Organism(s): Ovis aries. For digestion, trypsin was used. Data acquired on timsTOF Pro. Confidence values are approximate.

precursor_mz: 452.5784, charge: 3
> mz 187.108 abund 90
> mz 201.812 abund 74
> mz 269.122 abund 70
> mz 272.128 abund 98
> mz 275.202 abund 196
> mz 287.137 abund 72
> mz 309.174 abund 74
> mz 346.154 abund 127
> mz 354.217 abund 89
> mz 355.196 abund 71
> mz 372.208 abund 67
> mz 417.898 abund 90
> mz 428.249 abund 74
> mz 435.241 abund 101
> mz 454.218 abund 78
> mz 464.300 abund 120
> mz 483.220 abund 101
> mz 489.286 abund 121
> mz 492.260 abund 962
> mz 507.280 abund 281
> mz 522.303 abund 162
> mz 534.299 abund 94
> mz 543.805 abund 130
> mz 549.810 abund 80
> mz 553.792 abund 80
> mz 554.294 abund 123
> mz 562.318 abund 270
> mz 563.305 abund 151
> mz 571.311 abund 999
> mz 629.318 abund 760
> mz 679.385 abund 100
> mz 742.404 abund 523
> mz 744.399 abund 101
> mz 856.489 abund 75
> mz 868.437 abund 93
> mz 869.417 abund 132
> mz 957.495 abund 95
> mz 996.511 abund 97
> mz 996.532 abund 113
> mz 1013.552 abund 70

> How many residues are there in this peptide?
The peptide is 13 residues long.

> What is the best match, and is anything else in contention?
1) DVGAGTLLHGC[Carbamidomethyl]KK: firm

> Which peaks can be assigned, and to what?
ion	m/z
a2	187.108
b3	272.128
internal GAGT	287.137
internal GC[Carbamidomethyl]K	346.154
y7^2	428.249
y3	435.241
b6-18	483.220
y4	492.260
y9^2	507.280
y11^2	571.311
y5	629.318
y6	742.404
y9-17	996.532
y9	1013.552